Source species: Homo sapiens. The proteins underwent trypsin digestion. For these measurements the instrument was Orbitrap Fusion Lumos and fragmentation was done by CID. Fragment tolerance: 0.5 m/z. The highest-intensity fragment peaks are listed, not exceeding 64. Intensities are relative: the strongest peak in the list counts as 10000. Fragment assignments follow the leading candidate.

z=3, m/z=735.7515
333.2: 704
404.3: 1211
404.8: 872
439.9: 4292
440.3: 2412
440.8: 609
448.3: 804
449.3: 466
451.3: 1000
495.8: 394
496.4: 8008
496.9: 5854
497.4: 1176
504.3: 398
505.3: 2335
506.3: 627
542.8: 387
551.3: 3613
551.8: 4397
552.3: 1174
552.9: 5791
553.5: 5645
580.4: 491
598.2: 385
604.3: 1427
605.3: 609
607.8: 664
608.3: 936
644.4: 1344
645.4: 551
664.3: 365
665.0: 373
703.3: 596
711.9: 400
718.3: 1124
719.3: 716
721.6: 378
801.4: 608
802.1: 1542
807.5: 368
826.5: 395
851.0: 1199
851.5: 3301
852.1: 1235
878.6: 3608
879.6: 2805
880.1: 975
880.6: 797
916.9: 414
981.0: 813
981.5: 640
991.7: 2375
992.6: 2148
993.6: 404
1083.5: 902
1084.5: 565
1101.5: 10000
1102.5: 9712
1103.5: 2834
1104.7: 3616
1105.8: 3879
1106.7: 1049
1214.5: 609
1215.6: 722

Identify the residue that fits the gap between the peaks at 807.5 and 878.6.
It works out to 71.1, which fits alanine (A) (residue mass 71.0).

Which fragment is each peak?
mz,ion
1101.5,y11
496.4,b6(2+)
552.9,b7(2+)
551.8,y11(2+)
1104.7,b7
878.6,b5
851.5,b13(2+)
991.7,b6
505.3,y5
604.3,y6
644.4,b3
404.3,b4(2+)
608.3,y12(2+)
1083.5,y11-18
981.0,b16(2+)
448.3,y4
333.2,y3
506.3,y5 13C
1214.5,y12
605.3,y6 13C
801.4,b12(2+)
703.3,y7
645.4,b3 13C
807.5,b4
664.3,y13(2+)

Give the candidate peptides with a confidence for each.
(+304.21)-LLIYAILPDGEVVGDSAR, probability 0.99

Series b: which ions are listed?
b3, b4, b5, b6, b7, b12, b13 and b16.

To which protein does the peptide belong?
Alpha-2-macroglobulin (A2M, Q7SIH1, Bos taurus), residues 540 to 557.